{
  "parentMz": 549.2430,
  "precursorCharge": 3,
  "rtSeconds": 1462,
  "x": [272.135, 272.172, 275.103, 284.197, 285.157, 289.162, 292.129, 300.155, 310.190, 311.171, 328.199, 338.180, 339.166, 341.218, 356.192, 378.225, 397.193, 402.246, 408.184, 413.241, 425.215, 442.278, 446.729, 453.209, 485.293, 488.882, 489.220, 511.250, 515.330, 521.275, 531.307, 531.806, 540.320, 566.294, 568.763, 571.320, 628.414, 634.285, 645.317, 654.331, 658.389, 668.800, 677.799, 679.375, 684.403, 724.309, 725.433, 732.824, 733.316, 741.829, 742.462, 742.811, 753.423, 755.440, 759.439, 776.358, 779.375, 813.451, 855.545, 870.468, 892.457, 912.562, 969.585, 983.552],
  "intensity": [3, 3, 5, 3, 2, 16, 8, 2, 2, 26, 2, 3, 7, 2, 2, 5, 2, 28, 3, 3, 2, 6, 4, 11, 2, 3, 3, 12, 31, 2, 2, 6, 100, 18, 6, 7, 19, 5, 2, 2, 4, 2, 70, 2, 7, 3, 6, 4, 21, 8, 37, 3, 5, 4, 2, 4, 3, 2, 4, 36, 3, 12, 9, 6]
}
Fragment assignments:
m/z 275.103: b2-NH3
m/z 292.129: b2
m/z 397.193: y6(2+)
m/z 446.729: y7(2+)
m/z 511.250: y8(2+)
m/z 568.763: y9(2+)
m/z 634.285: y10(2+)
m/z 645.317: y5-NH3
m/z 668.800: y11-H2O(2+)
m/z 677.799: y11(2+)
m/z 732.824: y12-H2O(2+)
m/z 733.316: y12-NH3(2+)
m/z 741.829: y12(2+)
m/z 776.358: y6-NH3
m/z 892.457: y7
Rank 1: YQSMDEVMEAMRR [99%]
Molecular formula: C66H108N20O23S3 | Calculated mass: 1644.7058 Da | Precursor mass error: +0.8 ppm | Explained intensity: 25% | Cleavages seen: 7 of 12 | Residues whose order the peaks leave open: M8-R13
Looks chimeric with: QGGINLLINR/2 at m/z 549.32, with y2 289.162, b4 356.192, y3 402.246, y4 515.330, y5 628.414, y6 742.462, y7 855.545, y8 912.562, y9 969.585

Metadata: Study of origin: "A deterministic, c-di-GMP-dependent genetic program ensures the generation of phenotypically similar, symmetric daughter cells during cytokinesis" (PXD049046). The sample analysed here came from Myxococcus xanthus. Sample conditions: material: cells; treatment: biotin 100 µM and cephalexin 35 µg/ml; time: 4 h; medium: 1% CTT liquid medium; extract: streptavidin enrichment of biotinylated proteins, on-bead tryptic digest. Digestion of the proteins employed trypsin. Precursors were fragmented using HCD; instrument: Orbitrap Exploris 480.